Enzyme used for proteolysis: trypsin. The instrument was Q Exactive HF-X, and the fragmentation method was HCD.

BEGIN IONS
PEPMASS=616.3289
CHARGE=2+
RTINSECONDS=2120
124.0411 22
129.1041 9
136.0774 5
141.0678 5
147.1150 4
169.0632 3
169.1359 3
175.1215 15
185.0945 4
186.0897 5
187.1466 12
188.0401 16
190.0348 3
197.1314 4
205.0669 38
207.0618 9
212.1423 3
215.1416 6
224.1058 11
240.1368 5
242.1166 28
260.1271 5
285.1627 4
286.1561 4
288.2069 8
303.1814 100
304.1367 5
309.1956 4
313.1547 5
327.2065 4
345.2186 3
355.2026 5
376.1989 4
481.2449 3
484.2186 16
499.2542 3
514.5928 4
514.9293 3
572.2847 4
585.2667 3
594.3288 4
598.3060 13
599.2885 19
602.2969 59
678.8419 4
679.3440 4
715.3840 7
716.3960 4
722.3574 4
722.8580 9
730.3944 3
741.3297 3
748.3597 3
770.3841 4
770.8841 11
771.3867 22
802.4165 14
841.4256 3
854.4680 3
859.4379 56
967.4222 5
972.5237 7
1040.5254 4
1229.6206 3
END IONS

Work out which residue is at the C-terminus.
R = arginine.

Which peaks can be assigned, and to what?
602.2969 y5, 859.4379 y8, 242.1166 b3-H2O, 175.1215 y1, 802.4165 y7, 972.5237 y9, 715.3840 y6, 355.2026 b4-H2O, 141.0678 b2-H2O, 260.1271 b3, 376.1989 y3, 585.2667 y5-NH3, 841.4256 y8-H2O, 499.2542 b6-H2O

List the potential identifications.
GTTIGSIPESNR
Match probability: 99%

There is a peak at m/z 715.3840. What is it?
The signal at m/z 715.3840 is annotated y6: the last 6 residues (IPESNR), charge 1+.

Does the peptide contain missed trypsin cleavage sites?
Zero missed sites.

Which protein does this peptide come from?
FAD:protein FMN transferase (RAK27_12655, A0AAW9K188, Carnobacterium maltaromaticum), residues 246 to 257.

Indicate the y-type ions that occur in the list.
y1, y3, y5, y6, y7, y8 and y9.